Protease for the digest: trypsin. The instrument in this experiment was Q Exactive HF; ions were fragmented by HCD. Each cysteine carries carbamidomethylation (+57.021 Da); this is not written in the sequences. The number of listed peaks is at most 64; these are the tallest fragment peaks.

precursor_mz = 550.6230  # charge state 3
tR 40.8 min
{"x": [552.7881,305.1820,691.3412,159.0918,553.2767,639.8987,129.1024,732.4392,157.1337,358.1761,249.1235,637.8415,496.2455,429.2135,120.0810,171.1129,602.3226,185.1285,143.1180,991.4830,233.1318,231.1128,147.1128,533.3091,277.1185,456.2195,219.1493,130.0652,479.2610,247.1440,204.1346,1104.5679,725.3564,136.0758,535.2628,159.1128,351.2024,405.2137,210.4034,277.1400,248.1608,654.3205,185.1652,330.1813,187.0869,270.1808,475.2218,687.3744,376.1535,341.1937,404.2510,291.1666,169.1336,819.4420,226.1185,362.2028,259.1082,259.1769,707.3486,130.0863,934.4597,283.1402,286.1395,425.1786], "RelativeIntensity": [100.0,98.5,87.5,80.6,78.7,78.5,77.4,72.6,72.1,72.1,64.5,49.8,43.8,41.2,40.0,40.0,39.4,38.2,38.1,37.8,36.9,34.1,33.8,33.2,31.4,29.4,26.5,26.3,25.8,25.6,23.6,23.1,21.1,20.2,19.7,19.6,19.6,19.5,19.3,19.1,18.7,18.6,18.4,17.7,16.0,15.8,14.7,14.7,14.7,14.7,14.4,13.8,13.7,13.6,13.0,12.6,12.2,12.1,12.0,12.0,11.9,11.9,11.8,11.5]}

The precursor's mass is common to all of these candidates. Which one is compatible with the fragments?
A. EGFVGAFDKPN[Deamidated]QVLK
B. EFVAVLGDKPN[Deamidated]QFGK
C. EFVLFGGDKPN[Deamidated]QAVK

Candidate B, EFVAVLGDKPN[Deamidated]QFGK. b and y ions matched to peaks: 1 for A, 15 for B and 6 for C.

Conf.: highly likely, 95%
Assignments:
552.7881: y10 2+
691.3412: y6
129.1024: y1-H2O
358.1761: b3-H2O
249.1235: a2
637.8415: y12 2+
496.2455: y9 2+
429.2135: b4-H2O
120.0810: imm F
602.3226: y11 2+
991.4830: y9
147.1128: y1
277.1185: b2
479.2610: y4
204.1346: y2
1104.5679: y10
351.2024: y3
270.1808: int(VAV)
687.3744: y13 2+
819.4420: y7
259.1082: b2-H2O
130.0863: y1-NH3
934.4597: y8
286.1395: int(LGD)